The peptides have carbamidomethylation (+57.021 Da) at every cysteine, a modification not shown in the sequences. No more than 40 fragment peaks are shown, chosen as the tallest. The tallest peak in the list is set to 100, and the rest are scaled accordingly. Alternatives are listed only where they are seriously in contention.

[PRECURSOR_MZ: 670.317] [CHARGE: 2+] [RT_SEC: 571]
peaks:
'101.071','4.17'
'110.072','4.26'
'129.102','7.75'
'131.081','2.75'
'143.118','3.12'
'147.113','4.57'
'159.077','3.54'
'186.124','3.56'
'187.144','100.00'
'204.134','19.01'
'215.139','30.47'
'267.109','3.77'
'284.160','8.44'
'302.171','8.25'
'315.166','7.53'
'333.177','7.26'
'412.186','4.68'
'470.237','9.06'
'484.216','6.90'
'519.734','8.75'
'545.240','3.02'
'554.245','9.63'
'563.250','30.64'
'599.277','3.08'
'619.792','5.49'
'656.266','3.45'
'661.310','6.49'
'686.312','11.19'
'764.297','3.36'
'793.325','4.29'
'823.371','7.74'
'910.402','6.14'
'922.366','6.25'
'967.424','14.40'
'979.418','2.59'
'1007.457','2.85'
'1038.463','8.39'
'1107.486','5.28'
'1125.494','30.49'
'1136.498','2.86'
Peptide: TLSAGSHSEHEGK
Chance of being right: 0.99
Modified residues: none | Elemental formula: C54H86N18O22 | Intensity explained: 93% | Protein match: Cysteine-rich protein 1 (valv-1, Q17522) | Location: 39-51
Assigned peaks:
m/z 147.113: y1
m/z 204.134: y2
m/z 333.177: y3
m/z 470.237: y4
m/z 599.277: y5
m/z 686.312: y6
m/z 823.371: y7
m/z 412.186: y7++
m/z 910.402: y8
m/z 967.424: y9
m/z 484.216: y9++
m/z 1038.463: y10
m/z 519.734: y10++
m/z 1125.494: y11
m/z 563.250: y11++
m/z 619.792: y12++
m/z 215.139: b2
m/z 302.171: b3
m/z 1007.457: b10
m/z 1136.498: b11
m/z 129.102: y1-H2O
m/z 186.124: y2-H2O
m/z 315.166: y3-H2O
m/z 1107.486: y11-H2O
m/z 554.245: y11-H2O++
m/z 284.160: b3-H2O
m/z 187.144: a2
m/z 661.310: parent-H2O++
m/z 131.081: SA-CO internal
m/z 159.077: SA internal
m/z 267.109: EH internal
m/z 110.072: H immonium

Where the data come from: The study covers Caenorhabditis elegans and Homo sapiens. Proteins were digested with trypsin. Acquired on Q Exactive HF with HCD.